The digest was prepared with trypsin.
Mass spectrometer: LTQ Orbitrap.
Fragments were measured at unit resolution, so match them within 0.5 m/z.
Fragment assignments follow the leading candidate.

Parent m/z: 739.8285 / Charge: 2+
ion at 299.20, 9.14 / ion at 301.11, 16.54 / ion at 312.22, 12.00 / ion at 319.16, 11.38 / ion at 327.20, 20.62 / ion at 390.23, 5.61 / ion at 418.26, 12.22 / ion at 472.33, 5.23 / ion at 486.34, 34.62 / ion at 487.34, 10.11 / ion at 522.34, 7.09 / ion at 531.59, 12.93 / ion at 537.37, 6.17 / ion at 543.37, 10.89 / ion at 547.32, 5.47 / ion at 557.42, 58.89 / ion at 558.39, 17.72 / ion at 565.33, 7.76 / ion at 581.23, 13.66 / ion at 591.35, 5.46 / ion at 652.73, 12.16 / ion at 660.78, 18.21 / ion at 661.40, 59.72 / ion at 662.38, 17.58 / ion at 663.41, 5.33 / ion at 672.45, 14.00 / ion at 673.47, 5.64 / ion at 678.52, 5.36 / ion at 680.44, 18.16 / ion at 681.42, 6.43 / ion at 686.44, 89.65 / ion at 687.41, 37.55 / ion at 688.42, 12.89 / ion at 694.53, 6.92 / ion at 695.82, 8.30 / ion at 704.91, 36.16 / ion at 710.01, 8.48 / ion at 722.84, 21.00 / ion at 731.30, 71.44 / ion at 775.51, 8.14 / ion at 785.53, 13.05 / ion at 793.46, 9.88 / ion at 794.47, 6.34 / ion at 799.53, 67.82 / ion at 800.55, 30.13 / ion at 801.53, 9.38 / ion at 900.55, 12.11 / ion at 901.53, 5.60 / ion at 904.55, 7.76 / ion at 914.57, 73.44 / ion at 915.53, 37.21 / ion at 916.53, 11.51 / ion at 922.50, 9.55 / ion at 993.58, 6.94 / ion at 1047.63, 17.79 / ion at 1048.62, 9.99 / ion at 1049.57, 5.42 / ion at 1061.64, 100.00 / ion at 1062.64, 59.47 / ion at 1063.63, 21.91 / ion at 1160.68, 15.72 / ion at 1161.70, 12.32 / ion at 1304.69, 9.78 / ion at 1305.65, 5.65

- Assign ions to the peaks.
  312.22 = y2 | 319.16 = b3 | 390.23 = a4 | 418.26 = b4 | 486.34 = y3 | 487.34 = y3 iso1 | 522.34 = y8-18(2+) | 531.59 = y8(2+) | 537.37 = a5 | 547.32 = b5-18 | 557.42 = y4 | 558.39 = y4 iso1 | 565.33 = b5 | 680.44 = b6 | 681.42 = b6 iso1 | 686.44 = y5 | 687.41 = y5 iso1 | 731.30 = prec-18(2+) | 775.51 = b7-18 | 793.46 = b7 | 794.47 = b7 iso1 | 799.53 = y6 | 800.55 = y6 iso1 | 904.55 = b8-18 | 914.57 = y7 | 915.53 = y7 iso1 | 922.50 = b8 | 993.58 = b9 | 1061.64 = y8 | 1062.64 = y8 iso1 | 1160.68 = y9 | 1161.70 = y9 iso1 | 1304.69 = b11 | 1305.65 = b11 iso1

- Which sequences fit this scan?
  ASC(cam)VFDIEAC(pam)HR
Confidence in the match: probable